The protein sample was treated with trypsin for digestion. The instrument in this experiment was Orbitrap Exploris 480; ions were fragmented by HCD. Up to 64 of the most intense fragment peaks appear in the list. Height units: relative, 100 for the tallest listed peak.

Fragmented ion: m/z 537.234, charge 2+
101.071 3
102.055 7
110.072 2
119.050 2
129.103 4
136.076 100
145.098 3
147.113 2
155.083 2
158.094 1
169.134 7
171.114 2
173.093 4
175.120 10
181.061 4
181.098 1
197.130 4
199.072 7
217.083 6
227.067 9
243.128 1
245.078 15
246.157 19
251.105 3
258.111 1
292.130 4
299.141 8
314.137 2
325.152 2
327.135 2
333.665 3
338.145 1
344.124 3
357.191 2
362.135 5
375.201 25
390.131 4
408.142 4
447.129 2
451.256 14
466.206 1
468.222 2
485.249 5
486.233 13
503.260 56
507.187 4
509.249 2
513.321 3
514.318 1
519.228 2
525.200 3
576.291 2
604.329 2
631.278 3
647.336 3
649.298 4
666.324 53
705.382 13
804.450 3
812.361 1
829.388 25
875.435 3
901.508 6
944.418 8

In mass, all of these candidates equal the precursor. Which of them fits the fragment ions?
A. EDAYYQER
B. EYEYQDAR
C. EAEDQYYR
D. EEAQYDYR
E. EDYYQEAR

It's E: EDYYQEAR.

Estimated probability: 99%
Peak annotations:
101.071: imm Q
102.055: a1
136.076: imm Y
158.094: y1-NH3
175.120: y1
217.083: a2
227.067: b2-H2O
243.128: y4-H2O++
245.078: b2
246.157: y2
258.111: int(QE)
292.130: int(YQ)
299.141: int(YY-CO)
325.152: y5-NH3++
327.135: int(YY)
333.665: y5++
357.191: y3-H2O
375.201: y3
390.131: b3-H2O
408.142: b3
485.249: y4-H2O
486.233: y4-NH3
503.260: y4
649.298: y5-NH3
666.324: y5
812.361: y6-NH3
829.388: y6
944.418: y7